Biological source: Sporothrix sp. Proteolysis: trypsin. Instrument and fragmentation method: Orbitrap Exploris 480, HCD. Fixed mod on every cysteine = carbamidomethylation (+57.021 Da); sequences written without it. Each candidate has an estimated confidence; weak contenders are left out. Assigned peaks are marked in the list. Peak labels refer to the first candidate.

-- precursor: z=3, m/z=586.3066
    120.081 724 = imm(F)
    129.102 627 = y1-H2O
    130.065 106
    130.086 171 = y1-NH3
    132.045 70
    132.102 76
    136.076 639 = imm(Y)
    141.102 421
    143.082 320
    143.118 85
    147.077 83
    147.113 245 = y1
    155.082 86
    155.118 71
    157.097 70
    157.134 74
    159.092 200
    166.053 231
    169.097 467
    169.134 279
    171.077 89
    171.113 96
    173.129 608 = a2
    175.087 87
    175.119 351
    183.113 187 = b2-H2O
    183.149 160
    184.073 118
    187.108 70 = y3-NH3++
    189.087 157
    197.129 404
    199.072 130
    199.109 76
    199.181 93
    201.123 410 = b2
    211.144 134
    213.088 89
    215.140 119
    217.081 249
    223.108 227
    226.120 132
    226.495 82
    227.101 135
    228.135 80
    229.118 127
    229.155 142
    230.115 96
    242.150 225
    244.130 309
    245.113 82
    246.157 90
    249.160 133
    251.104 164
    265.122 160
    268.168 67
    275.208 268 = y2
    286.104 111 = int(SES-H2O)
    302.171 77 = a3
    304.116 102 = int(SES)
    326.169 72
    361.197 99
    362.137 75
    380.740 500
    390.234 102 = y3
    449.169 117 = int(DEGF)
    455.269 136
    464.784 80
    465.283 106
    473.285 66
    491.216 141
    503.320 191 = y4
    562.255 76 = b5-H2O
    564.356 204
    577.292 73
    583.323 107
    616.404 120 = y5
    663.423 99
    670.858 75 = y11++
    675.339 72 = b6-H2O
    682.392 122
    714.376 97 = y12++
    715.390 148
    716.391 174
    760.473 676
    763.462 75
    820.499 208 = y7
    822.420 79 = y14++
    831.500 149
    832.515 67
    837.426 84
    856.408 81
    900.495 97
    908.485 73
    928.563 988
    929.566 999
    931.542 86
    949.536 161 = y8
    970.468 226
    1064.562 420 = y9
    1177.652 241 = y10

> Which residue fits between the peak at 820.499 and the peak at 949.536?
Gap 129.037: glutamate (E), residue mass 129.043.

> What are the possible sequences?
1) LSESYLDEGFILDKK: 99%

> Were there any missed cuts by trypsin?
1, located after K14.

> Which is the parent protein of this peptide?
CCT-beta (CCT2, A0ABP0CBU5, Sporothrix eucalyptigena), residues 206 to 220; number of other genes with the same peptide: 1.

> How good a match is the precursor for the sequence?
Error +2.8 ppm vs. calculated m/z 586.3050.